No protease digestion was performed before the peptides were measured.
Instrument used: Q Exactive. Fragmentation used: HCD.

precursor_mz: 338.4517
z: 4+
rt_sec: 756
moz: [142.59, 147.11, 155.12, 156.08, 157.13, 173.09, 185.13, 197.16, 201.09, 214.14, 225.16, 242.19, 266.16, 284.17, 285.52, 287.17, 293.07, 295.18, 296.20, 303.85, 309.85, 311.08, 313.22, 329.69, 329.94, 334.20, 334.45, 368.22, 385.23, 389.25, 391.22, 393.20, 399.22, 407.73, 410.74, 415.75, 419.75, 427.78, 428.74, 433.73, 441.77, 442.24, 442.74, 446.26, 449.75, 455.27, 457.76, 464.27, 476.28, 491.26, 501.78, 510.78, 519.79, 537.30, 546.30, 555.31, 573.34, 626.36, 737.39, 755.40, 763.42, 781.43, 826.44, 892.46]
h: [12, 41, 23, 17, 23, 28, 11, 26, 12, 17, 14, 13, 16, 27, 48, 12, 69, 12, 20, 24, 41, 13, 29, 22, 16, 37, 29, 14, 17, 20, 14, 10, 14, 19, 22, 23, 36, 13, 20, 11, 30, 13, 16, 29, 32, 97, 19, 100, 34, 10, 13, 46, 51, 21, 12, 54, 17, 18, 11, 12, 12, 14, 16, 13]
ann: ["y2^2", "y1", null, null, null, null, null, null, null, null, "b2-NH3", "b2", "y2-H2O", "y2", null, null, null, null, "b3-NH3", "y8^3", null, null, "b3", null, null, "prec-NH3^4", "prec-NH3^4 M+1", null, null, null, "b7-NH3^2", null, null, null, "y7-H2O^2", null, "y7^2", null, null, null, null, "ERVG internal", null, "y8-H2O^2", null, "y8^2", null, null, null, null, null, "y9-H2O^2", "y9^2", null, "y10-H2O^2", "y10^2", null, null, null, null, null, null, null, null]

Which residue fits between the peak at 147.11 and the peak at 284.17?
The peaks are 137.06 apart, matching histidine (H) with residue mass 137.06.

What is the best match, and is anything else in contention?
{"KLAEAERVGLHK": "99%"}

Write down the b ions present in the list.
b2 and b3.

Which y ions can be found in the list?
y1, y2, y7, y8, y9 and y10.